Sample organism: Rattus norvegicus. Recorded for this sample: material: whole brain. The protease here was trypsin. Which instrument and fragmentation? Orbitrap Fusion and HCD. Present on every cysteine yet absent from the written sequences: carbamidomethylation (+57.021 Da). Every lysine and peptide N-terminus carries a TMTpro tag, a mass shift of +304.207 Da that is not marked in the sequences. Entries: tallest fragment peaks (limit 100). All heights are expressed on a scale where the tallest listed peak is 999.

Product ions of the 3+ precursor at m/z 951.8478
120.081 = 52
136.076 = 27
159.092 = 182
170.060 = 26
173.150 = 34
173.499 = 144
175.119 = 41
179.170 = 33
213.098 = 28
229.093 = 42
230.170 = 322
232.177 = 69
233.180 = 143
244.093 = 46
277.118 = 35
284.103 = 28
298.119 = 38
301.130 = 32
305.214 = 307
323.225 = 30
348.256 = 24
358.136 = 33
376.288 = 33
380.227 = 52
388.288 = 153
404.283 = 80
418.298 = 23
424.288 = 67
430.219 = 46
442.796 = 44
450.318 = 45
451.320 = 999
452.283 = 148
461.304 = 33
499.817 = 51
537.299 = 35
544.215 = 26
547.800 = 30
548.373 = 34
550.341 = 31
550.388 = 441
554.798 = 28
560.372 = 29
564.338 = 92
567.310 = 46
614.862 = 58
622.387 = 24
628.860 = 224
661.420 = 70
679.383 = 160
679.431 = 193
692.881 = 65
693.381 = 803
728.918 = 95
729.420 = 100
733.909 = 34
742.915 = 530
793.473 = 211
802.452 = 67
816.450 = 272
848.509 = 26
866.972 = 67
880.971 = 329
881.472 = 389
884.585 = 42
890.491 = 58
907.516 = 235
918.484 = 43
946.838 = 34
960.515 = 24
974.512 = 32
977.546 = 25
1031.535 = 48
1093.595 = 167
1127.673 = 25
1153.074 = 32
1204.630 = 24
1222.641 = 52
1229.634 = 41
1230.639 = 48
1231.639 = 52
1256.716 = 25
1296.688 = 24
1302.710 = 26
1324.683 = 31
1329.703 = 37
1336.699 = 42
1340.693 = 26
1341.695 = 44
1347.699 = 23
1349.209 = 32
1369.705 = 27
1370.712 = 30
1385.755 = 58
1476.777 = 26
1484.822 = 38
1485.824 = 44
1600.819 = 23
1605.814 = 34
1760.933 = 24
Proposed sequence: FKNEEEVFEWNNEVK
Confidence in the match: 99%
PTMs: only the fixed ones
Chemical formula: C112[13C]21H200N24[15N]6O38
Error: +1.7 ppm
Explained intensity: 68%
Backbone bonds with an ion: 14 of 14
Precursor neutral mass: 2852.522 Da
Ion assignments: 451.32 y(1); 550.39 y(2); 679.43 y(3); 793.47 y(4); 907.52 y(5); 1093.60 y(6); 1222.64 y(7); 1369.71 y(8); 452.28 b(1); 884.59 b(2); 442.80 b(2)^2+; 499.82 b(3)^2+; 1127.67 b(4); 564.34 b(4)^2+; 1256.72 b(5); 628.86 b(5)^2+; 1385.76 b(6); 693.38 b(6)^2+; 1484.82 b(7); 742.92 b(7)^2+; 816.45 b(8)^2+; 1760.93 b(9); 880.97 b(9)^2+; 661.42 y(3)-H2O; 890.49 y(5)-NH3; 1204.63 y(7)-H2O; 733.91 b(7)-H2O^2+; 424.29 a(1); 229.09 int NN; 244.09 int NE; 277.12 int FE; 301.13 int WN; 358.14 int NNE; 544.22 int EWNN; 120.08 imm(F); 159.09 imm(W); 305.21 intact tag; 881.47 b(9)^2+ 13C; 1370.71 y(8) 13C; 1485.82 b(7) 13C